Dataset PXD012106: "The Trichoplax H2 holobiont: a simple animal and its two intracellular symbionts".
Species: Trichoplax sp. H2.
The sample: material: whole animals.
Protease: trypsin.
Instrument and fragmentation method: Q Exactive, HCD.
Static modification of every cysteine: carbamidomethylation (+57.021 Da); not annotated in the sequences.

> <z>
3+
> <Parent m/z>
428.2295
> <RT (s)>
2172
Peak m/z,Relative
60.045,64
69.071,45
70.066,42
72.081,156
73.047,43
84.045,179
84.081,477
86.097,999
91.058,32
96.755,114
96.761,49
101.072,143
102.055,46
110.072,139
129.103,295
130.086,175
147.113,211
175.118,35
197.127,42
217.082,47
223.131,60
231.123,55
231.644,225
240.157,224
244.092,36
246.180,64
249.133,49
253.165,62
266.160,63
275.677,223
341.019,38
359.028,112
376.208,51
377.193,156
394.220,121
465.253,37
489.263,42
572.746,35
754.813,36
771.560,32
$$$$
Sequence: KHQIASEDQVK
Estimated probability: 0.99
Other possibilities: nothing close
From protein: Eukaryotic translation initiation factor eIF1 (TRIADDRAFT_63244, B3RRG3)
Residues: 98-108
Precursor neutral mass: 1281.667 Da
Residues whose order the peaks leave open: K1-H2, I4-E7, D8-Q9
Fragment annotation: {"60.045": "imm S", "72.081": "imm V", "84.045": "imm E-H2O", "84.081": "imm K-NH3", "86.097": "imm L/I", "101.072": "imm Q", "102.055": "imm E", "110.072": "imm H", "129.103": "y1-H2O+", "130.086": "y1-NH3+", "147.113": "y1+", "217.082": "int(SE)", "244.092": "int(DQ)", "246.180": "y2+", "249.133": "b2-NH3+", "266.160": "b2+", "376.208": "b3-H2O+", "377.193": "b3-NH3+", "394.220": "b3+", "489.263": "y4+"}